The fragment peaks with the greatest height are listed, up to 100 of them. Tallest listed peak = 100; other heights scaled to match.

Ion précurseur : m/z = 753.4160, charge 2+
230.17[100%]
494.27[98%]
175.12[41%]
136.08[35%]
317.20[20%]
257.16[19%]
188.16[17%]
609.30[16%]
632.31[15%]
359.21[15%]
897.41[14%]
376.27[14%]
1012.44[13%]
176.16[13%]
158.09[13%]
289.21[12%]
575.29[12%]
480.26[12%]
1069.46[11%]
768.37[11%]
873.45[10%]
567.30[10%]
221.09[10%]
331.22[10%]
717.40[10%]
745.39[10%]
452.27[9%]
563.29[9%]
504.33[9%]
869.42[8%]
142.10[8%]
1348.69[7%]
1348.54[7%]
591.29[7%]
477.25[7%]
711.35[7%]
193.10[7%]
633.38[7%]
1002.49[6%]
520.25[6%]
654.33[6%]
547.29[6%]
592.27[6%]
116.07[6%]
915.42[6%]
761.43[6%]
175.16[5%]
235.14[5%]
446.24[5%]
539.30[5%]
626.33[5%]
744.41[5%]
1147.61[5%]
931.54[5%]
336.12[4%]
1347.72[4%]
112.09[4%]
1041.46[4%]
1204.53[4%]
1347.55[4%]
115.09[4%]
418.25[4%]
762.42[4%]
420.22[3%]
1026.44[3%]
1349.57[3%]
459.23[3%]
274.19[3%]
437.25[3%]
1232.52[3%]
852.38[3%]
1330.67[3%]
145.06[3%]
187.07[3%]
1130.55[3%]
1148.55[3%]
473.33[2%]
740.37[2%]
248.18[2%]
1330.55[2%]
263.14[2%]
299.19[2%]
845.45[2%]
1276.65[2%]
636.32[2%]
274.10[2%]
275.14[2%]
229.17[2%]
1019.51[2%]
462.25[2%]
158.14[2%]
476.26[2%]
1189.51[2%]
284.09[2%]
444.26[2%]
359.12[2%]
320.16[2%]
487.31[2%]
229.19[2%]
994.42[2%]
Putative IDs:
- [TMT6plex]-ESEGLQEQK[TMT6plex]: 0.99
Mods: a TMT 6/10/11-plex tag on the N-terminus and a TMT 6/10/11-plex tag on K9; Molecular formula: C58[13C]8H110N14[15N]2O23; Calculated mass: 1504.8139 Da; Mass error: +2.4 ppm; Bond coverage: 8 of 8; From protein: Testis-expressed protein 10 (TEX10, Q9NXF1); Species: Homo sapiens; Precursor neutral mass: 1504.817 Da; Residues the ladder does not order: none
Explained peaks:
m/z 230.17: intact tag
m/z 331.22: a1
m/z 359.21: b1
m/z 376.27: y1
m/z 418.25: a2
m/z 446.24: b2
m/z 487.31: y2-NH3
m/z 504.33: y2
m/z 547.29: a3
m/z 575.29: b3
m/z 632.31: b4
m/z 633.38: y3
m/z 717.40: a5
m/z 744.41: parent-H2O++
m/z 745.39: b5
m/z 761.43: y4
m/z 845.45: a6
m/z 873.45: b6
m/z 931.54: y6
m/z 1002.49: b7
m/z 1130.55: b8
m/z 1147.61: y8

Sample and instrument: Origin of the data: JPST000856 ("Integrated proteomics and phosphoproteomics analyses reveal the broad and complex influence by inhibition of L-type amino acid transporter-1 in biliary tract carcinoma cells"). Organism: Homo sapiens. Conditions of this sample: strain: KKU-213; material: biliary tract cancer cells; extract: whole proteome. Proteolysis: trypsin. Spectra from Q Exactive.